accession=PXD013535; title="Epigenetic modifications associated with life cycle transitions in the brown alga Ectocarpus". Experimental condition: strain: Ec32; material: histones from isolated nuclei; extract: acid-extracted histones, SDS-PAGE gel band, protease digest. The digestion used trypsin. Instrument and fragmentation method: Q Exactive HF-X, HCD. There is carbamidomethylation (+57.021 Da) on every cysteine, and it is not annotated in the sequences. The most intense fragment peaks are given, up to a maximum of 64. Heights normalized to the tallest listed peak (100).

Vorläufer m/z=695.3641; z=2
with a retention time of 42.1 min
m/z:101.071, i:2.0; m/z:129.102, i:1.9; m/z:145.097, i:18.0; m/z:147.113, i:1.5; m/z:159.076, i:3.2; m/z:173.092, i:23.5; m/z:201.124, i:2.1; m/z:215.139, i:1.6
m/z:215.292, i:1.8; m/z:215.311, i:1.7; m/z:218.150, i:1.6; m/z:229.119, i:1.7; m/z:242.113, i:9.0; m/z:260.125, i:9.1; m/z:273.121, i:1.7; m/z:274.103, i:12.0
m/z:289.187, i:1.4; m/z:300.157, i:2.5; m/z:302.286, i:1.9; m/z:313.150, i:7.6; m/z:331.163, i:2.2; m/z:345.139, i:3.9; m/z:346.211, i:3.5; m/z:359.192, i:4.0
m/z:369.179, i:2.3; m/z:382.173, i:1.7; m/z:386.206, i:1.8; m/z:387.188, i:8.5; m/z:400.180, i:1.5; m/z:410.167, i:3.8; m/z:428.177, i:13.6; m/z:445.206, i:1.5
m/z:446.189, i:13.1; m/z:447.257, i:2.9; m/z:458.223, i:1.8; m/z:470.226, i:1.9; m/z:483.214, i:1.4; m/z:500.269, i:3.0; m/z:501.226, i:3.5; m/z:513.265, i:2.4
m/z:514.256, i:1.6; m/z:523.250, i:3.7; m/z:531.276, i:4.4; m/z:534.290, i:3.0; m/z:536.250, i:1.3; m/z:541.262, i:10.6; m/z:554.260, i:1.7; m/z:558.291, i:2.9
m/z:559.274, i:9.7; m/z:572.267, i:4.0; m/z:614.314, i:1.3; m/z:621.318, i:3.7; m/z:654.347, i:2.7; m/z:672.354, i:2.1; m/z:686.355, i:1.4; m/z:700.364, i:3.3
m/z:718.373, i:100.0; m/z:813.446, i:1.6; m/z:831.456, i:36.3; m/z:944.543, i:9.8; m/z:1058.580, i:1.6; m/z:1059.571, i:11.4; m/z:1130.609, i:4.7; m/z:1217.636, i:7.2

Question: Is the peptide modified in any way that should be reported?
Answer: Yes. The peptide carries the following: deamidation on N5.

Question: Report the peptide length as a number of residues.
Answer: Number of residues: 15.

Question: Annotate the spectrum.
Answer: 147.113 y1 +K, 218.150 y2 +A, 289.187 y3 +A, 346.211 y4 +G, 447.257 y5 +T, 534.290 y6 +S, 621.318 y7 +S, 718.373 y8 +P, 831.456 y9 +I, 944.543 y10 +I, 1059.571 y11 +N[+0.9840], 1130.609 y12 +A, 1217.636 y13 +S, 173.092 b2 +TA, 260.125 b3 +S, 331.163 b4 +A, 446.189 b5 +N[+0.9840], 559.274 b6 +I, 672.354 b7 +I, 129.102 y1-H2O, 201.124 y2-NH3, 700.364 y8-H2O, 813.446 y9-H2O, 242.113 b3-H2O, 313.150 b4-H2O, 428.177 b5-H2O, 541.262 b6-H2O, 654.347 b7-H2O, 145.097 a2, 531.276 a6, 686.355 prec-H2O++, 159.076 internal AS, 229.119 internal N[+0.9840]I, 274.103 internal SAN[+0.9840], 300.157 internal AN[+0.9840]I, 345.139 internal ASAN[+0.9840], 387.188 internal SAN[+0.9840]I

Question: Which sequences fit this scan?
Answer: TASAN[+0.9840]IIPSSTGAAK
Conf.: 0.99
Runners-up: nothing close

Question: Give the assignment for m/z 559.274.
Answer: mz=559.274; ion=b6; description=the first 6 residues (TASANI), charge 1+

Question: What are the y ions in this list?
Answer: y1, y2, y3, y4, y5, y6, y7, y8, y9, y10, y11, y12 and y13.